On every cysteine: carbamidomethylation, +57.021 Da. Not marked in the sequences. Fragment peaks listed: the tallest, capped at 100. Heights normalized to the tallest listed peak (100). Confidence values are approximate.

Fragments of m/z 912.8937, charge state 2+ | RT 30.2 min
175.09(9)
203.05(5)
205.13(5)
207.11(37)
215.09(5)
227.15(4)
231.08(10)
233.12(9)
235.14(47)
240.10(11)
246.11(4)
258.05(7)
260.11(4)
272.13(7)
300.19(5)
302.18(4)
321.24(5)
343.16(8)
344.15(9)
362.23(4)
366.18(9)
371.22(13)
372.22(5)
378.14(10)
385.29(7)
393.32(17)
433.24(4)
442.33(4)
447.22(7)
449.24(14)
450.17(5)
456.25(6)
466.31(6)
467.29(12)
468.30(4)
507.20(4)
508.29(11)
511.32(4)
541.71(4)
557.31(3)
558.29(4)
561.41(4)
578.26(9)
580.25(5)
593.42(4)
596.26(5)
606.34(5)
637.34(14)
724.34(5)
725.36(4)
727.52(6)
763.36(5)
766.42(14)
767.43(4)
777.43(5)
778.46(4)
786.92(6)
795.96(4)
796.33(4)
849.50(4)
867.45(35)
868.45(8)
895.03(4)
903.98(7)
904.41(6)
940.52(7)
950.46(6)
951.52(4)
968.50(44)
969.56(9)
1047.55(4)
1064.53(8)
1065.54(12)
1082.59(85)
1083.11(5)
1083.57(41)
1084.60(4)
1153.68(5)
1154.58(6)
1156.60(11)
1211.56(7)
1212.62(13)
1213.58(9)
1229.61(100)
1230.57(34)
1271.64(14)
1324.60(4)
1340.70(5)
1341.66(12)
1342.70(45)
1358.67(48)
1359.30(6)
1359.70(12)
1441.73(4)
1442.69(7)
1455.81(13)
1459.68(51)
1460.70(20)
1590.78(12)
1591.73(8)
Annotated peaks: y1 at 175.09 | y2 at 246.11 | y3 at 393.32 | y4 at 508.29 | y5 at 637.34 | y6 at 766.42 | y7 at 867.45 | y8 at 968.50 | y9 at 1082.59 | y10 at 1229.61 | y11 at 1358.67 | y12 at 1459.68 | y13 at 1590.78 | y13++ at 795.96 | b2 at 235.14 | b3 at 366.18 | b4 at 467.29 | b5 at 596.26 | y7-H2O at 849.50 | y8-H2O at 950.46 | y9-H2O at 1064.53 | y9-NH3 at 1065.54 | y10-H2O at 1211.56 | y10-NH3 at 1212.62 | y11-H2O at 1340.70 | y11-NH3 at 1341.66 | y12-H2O at 1441.73 | y12-NH3 at 1442.69 | b4-H2O at 449.24 | b5-H2O at 578.26 | b8-H2O at 940.52 | a2 at 207.11 | precursor-H2O++ at 903.98 | b4-H2O 13C at 450.17 | b4 13C at 468.30 | y6 13C at 767.43 | y7 13C at 868.45 | y8 13C at 969.56 | y10-NH3 13C at 1213.58 | y10 13C at 1230.57 | y12 13C at 1460.70 | y13 13C at 1591.73
Proposed peptide: AYMTEFNTTEEDFAR
Match confidence: confident
Modified residues: none
Elemental formula: C79H113N19O29S
Mass error: +3.1 ppm
Order not fixed by the main ion series: A1-Y2

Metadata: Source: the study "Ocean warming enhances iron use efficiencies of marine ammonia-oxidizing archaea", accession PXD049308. The biological source of the sample is Nitrosopumilus maritimus SCM1. Sample conditions: strain: SCM1; material: whole cells; medium: trace metal clean medium with 1 mM ammonia. Enzyme: trypsin. Tandem mass spectra were obtained on Orbitrap Fusion. Fragments were measured at unit resolution, so match them within 0.5 m/z.